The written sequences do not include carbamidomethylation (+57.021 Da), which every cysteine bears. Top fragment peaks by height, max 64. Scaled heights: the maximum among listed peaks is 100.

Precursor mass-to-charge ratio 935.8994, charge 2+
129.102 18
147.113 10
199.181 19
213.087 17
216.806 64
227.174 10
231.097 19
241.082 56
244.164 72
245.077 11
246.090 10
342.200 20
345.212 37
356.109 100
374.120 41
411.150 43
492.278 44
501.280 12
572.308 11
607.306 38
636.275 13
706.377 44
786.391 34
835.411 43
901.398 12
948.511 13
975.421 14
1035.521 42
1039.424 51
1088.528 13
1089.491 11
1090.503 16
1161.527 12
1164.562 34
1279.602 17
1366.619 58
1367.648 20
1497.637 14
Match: EEDMSDESLEVDFTPK, 0.99
Chemical formula: C78H119N17O34S
Mass error: +0.9 ppm
Bond coverage: 13 of 15
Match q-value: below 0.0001
Order taken from the database: E1-D3
Labelled peaks: 147.11 -> y1, 244.16 -> y2, 345.21 -> y3, 492.28 -> y4, 607.31 -> y5, 706.38 -> y6, 835.41 -> y7, 948.51 -> y8, 1035.52 -> y9, 1164.56 -> y10, 1279.60 -> y11, 1366.62 -> y12, 374.12 -> b3, 129.10 -> y1-H2O, 241.08 -> b2-H2O, 356.11 -> b3-H2O, 231.10 -> a2, 245.08 -> int ED, 342.20 -> int LEV

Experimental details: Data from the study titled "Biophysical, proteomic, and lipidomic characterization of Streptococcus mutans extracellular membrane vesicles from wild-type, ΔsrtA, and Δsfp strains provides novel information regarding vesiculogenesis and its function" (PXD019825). Sample species: Streptococcus mutans serotype C. Conditions of this sample: material: cytoplasmic membrane; medium: Terleckyj defined medium; genotype: srtA deletion. Protease used: trypsin. Data acquired on Q Exactive HF.